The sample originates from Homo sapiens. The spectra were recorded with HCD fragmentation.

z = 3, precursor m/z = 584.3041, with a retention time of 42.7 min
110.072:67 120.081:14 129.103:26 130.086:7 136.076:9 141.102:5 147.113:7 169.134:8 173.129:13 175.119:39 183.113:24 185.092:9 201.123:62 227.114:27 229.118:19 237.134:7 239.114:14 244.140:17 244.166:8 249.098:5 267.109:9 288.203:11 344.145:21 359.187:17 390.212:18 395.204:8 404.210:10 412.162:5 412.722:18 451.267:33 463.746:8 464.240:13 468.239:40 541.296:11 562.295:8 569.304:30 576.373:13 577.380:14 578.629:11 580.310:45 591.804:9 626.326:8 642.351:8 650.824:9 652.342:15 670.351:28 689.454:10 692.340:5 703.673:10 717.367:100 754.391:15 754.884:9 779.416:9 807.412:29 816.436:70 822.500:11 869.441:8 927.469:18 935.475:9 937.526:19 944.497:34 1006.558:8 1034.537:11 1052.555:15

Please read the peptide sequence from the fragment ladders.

Since the precursor at m/z 584.3041 has charge 3+, its neutral mass is 1749.890 Da.

We read the y series from the C-terminus, starting from water plus a proton (19.018):
y1 175.119: +156.101 = R
y2 288.203: +113.084 = L/I
y3 451.267: +163.064 = Y
y4 580.310: +129.043 = E
y5 717.367: +137.057 = H
y6 816.436: +99.069 = V
y7 944.497: +128.061 = Q
MH+ minus the last y ion: 806.40 = a gap (residues unknown)

In the b series, reading runs from the N-terminus and begins at a proton (1.007):
b2 244.140: +243.133 = a mass that would fit D + K, or R + S
b(n) 569.304: +325.164 = a gap (residues unknown)
b(n) 670.351: +101.047 = T
b(n) 807.412: +137.061 = H
b(n) 935.475: +128.063 = Q
b(n) 1034.537: +99.062 = V

From these steps alone: [243.133][325.164]THQVHEYLR. Each L may be isoleucine.

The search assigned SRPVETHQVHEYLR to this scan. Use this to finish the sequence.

243.133: SR, 243.133 by calculation
325.164: PVE, 325.164 by calculation
Whole peptide: calculated 1749.891 Da, measured 1749.890.

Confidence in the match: near certain, 99%
Ion assignments: 717.367 is y5, 816.436 is y6, 110.072 is imm. H, 201.123 is int(VE-CO), 580.310 is y4, 468.239 is b8²⁺, 175.119 is y1, 944.497 is y7, 451.267 is y3, 569.304 is b5, 807.412 is b7, 670.351 is b6, 227.114 is b2-NH3, 229.118 is int(VE), 927.469 is y7-NH3, 359.187 is y5²⁺, 244.140 is b2, 652.342 is b6-H2O, 754.391 is y12²⁺, 239.114 is int(TH), 464.240 is y7-NH3²⁺, 288.203 is y2, 578.629 is precursor-NH3³⁺, 1034.537 is b9, 404.210 is b7²⁺, 650.824 is b11²⁺, 779.416 is a7, 591.804 is y9²⁺, 136.076 is imm. Y, 935.475 is b8, 267.109 is int(HE), 463.746 is y7-H2O²⁺, 562.295 is y4-H2O, 395.204 is b7-H2O²⁺, 237.134 is int(VH), 692.340 is int(PVETHQ), 249.098 is int(HE-H2O)